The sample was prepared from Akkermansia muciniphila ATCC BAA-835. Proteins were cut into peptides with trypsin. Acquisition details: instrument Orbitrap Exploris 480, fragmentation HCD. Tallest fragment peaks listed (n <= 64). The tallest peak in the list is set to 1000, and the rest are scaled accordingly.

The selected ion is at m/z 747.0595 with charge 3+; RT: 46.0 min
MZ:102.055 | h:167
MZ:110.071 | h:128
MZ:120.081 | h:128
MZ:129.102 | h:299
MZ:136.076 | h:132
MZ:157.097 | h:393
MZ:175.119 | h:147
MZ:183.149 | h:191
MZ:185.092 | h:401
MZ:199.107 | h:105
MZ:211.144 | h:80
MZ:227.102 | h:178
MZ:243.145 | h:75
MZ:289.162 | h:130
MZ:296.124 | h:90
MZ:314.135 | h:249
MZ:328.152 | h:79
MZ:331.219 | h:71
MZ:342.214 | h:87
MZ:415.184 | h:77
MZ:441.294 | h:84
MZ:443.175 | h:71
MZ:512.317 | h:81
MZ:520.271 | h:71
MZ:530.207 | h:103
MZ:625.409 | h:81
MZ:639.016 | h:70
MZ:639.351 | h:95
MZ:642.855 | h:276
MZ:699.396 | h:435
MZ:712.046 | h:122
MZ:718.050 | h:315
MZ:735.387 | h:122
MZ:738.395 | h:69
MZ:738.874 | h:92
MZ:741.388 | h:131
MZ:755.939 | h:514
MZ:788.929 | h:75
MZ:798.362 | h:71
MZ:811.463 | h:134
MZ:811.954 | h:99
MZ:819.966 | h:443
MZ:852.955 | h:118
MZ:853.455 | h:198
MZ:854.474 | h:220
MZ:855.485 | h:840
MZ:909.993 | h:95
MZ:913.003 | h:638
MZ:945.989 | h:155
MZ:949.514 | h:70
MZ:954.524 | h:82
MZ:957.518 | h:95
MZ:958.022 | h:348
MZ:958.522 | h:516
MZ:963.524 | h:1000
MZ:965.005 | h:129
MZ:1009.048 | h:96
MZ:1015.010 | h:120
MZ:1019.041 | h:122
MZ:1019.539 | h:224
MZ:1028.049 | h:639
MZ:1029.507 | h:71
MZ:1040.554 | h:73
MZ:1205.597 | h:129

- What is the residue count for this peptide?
  It has 20 residues.

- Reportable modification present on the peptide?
  No modification to report.

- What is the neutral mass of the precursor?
  2238.157 Da, obtained as 3 × (m/z − 1.00728).

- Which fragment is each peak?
  175.119  y1 +R
331.219  y2 +R
642.855  y11^2
699.396  y12^2 +I
755.939  y13^2 +L
819.966  y14^2 +Q
855.485  y15^2 +A
913.003  y16^2 +D
963.524  y17^2 +T
1028.049  y18^2 +E
718.050  y19^3 +P
185.092  b2 +SP
314.135  b3 +E
415.184  b4 +T
530.207  b5 +D
811.463  y14-17^2
954.524  y17-18^2
1019.041  y18-18^2
1019.539  y18-17^2
296.124  b3-18
157.097  a2
741.388  prec-17^3
199.107  internal-PE-28
227.102  internal-PE
328.152  internal-PET
443.175  internal-PETD
102.055  E immonium

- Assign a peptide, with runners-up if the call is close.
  {"SPETDAQLIAENVAVQLERR": 0.99}
Probably mixed in: NKVVAINDLTPIETIAHLLKYDSTQGK, 4+, precursor 746.17. Ions: b2 243.145, b3 342.214, b5 512.317, y5 520.271, y7 798.362, b8 854.474